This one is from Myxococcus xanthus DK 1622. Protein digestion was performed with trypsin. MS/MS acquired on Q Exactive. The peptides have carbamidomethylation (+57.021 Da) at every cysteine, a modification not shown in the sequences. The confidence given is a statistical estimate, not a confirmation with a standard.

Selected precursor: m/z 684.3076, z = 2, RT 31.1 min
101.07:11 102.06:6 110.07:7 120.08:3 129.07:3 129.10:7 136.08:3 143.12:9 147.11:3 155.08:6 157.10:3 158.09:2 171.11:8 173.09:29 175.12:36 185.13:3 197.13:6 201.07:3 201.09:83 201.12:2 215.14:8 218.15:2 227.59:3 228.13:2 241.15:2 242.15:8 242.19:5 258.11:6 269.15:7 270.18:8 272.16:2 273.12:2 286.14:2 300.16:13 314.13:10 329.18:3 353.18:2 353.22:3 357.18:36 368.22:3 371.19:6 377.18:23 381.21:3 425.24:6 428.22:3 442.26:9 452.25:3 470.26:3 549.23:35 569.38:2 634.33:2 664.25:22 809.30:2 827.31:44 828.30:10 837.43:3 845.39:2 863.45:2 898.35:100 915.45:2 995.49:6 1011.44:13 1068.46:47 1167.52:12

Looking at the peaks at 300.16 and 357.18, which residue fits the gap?
The match is glycine (G): gap 57.02, residue mass 57.02.

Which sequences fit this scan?
AEVGIAYDGDSDR
Assignment confidence: 99%

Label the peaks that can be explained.
898.35: y8+
201.09: b2+
1068.46: y10+
827.31: y7+
175.12: y1+
357.18: b4+
549.23: y5+
173.09: a2+
377.18: y3+
664.25: y6+
1011.44: y9+
300.16: b3+
1167.52: y11+
442.26: a5+
143.12: internal GI-CO
270.18: internal VGI
242.15: internal GIA
171.11: internal GI
129.10: internal VG-CO
102.06: imm(E)
185.13: internal IA
157.10: internal VG
136.08: imm(Y)
329.18: a4+
452.25: b5-H2O+
470.26: b5+
286.14: internal EVG
272.16: a3+
809.30: y7-H2O+
273.12: y2-NH3+
158.09: y1-NH3+

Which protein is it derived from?
Phosphomannomutase/phosphoglucomutase (algC, Q1CYA1), residues 230 to 242.

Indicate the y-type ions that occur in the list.
y1, y3, y5, y6, y7, y8, y9, y10 and y11.

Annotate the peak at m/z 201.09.
m/z 201.09 = b2+; the first 2 residues (AE), charge 1+.